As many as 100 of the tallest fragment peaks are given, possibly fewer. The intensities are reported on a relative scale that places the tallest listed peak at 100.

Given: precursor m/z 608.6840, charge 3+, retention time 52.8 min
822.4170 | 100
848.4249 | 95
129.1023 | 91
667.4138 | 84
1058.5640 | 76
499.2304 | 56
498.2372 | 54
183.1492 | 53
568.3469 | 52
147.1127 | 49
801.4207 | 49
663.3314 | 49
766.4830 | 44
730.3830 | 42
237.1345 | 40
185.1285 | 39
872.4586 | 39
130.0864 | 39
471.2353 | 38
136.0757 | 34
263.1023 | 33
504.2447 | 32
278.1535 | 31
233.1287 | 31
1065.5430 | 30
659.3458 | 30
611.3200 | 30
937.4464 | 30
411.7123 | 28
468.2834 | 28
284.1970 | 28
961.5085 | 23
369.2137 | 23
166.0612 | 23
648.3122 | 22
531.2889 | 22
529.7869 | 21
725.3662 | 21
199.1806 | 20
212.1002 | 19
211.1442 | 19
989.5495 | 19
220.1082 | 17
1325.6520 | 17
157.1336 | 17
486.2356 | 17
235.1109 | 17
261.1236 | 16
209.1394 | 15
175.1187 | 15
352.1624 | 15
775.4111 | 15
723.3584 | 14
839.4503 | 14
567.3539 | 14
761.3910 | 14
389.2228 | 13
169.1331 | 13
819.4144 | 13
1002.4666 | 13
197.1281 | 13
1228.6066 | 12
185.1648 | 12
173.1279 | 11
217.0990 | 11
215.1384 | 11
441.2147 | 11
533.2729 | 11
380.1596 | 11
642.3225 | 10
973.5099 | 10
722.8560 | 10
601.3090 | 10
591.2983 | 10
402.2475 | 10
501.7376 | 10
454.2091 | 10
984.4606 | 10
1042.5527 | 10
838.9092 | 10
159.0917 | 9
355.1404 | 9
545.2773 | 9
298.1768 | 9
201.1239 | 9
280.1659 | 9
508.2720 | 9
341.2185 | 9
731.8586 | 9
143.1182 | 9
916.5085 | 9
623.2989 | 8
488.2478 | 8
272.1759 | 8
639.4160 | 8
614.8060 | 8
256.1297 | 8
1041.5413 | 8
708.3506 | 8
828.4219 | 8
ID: KAPSALVVPISINNSWK
Confidence: 0.99
Bonds covered: 8 of 16
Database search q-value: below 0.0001
Neutral mass: 1823.030 Da
Residues the ladder does not order: K1-L6, N13-W16
Peaks accounted for: y1-H2O = 129.10 | y1-NH3 = 130.09 | y1 = 147.11 | W immonium = 159.09 | internal APS = 256.13 | b3-NH3 = 280.17 | internal ALV = 284.20 | internal PIS = 298.18 | internal PSAL = 369.21 | internal PSALV = 468.28 | y9++ = 529.79 | internal PSALVV = 567.35 | b6 = 568.35 | a7 = 639.42 | y5 = 648.31 | b7 = 667.41 | y6 = 761.39 | b8 = 766.48 | y7 = 848.42 | y8 = 961.51 | y9-NH3 = 1041.54 | y9-NH3 isotope = 1042.55 | y9 = 1058.56

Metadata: Organism(s): Maribacter sp. MAR_2009_72. Cleaved with trypsin. Mass spectrometer: Q Exactive HF. Fragmentation method: HCD.